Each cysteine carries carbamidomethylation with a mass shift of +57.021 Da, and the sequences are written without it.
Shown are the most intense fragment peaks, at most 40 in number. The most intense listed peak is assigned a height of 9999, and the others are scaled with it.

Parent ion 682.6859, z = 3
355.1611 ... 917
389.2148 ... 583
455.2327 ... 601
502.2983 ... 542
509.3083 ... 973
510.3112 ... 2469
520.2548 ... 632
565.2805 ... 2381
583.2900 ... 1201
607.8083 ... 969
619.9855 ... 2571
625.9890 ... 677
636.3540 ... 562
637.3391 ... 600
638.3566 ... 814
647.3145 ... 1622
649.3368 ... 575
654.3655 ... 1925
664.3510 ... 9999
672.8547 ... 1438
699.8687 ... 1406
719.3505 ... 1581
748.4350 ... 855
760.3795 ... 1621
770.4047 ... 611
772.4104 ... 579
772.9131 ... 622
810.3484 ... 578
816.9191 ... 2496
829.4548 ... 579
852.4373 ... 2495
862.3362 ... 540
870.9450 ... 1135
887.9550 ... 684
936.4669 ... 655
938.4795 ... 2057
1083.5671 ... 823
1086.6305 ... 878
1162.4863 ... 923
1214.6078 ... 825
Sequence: VAVINTNEELMIAQDVMR
Conf.: 90%
PTMs: none
Theoretical neutral mass: 2045.0285 Da
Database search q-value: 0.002
Precursor neutral mass: 2045.036 Da
Order not shown by the fragments: V1-L10, A13-Q14, D15-R18
Marked peaks:
520.2548  y4
719.3505  y6
1083.5671  b10
1214.6078  b11

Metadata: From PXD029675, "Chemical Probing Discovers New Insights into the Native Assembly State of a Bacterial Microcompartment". organism=Salmonella enterica subsp. enterica serovar Typhimurium str. LT2. Conditions of this sample: strain: LT2; treatment: DSSO cross-linker. The digest was prepared with trypsin. For these measurements the instrument was Orbitrap Fusion Lumos and fragmentation was done by CID.